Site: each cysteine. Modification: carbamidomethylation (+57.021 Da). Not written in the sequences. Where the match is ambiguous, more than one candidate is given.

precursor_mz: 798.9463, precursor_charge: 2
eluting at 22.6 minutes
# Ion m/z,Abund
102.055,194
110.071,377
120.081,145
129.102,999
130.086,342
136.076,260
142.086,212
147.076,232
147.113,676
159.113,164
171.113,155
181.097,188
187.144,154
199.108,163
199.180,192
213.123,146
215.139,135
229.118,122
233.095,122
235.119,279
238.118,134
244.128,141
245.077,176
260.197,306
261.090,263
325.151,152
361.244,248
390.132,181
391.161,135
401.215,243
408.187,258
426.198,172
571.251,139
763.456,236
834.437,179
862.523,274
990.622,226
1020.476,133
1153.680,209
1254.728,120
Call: SGPTTYKVTSTLTIK - 99%
Modified residues: none; Formula: C71H121N17O24; Calculated mass: 1595.8770 Da; Mass error: +0.6 ppm; Neutral mass: 1595.878 Da; Residues whose order the peaks leave open: S1-T4, T9-L12
Peak identities: y1-H2O 129.102 | y1-NH3 130.086 | immonium Y 136.076 | y1 147.113 | y2 260.197 | b4-H2O 325.151 | y3 361.244 | b5-H2O 426.198 | y7 763.456 | b8 834.437 | y8 862.523 | y9 990.622 | y10 1153.680 | y11 1254.728

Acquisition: Origin (species): Homo sapiens. Sample details: strain: EBV-transformed B-lymphoblastoid cell line; material: cells; medium: RPMI with 10% fetal calf serum; extract: HLA-DQ bound peptides, anti-DQ affinity purification and acid elution; method: nano-LC C18, Q Exactive data-dependent acquisition, positive mode. The peptide ions were fragmented by HCD.